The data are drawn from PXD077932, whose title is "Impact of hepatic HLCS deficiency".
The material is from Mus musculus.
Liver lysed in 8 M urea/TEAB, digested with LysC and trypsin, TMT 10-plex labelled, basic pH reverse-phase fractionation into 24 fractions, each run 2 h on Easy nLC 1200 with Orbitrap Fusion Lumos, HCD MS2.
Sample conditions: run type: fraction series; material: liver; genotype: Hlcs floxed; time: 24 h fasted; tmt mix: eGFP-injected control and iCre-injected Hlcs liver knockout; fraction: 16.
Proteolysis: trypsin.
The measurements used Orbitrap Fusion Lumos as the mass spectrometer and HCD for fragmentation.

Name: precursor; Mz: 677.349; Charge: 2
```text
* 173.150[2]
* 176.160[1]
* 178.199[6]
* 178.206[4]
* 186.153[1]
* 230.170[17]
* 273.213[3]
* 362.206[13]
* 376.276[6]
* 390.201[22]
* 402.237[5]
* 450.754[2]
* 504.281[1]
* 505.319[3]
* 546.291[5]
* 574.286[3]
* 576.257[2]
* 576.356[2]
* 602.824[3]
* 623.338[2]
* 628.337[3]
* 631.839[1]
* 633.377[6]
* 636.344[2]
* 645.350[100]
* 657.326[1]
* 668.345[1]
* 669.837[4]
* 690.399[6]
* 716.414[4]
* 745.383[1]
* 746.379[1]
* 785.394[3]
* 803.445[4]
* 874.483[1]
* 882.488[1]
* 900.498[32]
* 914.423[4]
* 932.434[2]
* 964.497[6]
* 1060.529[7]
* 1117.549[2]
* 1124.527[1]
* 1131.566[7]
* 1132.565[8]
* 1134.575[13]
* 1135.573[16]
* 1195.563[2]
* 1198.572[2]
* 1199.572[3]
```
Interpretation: (+229.16)-C(+57.02)PSM(+15.99)GAEK(+229.16)
P(correct): 99%
Modifications: a TMT 6/10/11-plex tag on the N-terminus, carbamidomethylation on C1, oxidation on M4 and a TMT 6/10/11-plex tag on K8 | Molecular formula: C50[13C]8H98N12[15N]2O18S2 | Calculated mass: 1352.6834 Da | Backbone bonds with an ion: 6 of 7 | Residues the ladder does not order: P2-S3
Annotated peaks:
intact tag: 230.170
a1: 362.206
y1: 376.276
b1: 390.201
y2: 505.319
a3: 546.291
b3: 574.286
y3: 576.356
y4: 633.377
p-CH4SO^2: 645.350
b4-CH4SO: 657.326
p-H2O^2: 668.345
y5-CH4SO: 716.414
y6-CH4SO: 803.445
y7-CH4SO: 900.498
b7-CH4SO: 914.423
y7: 964.497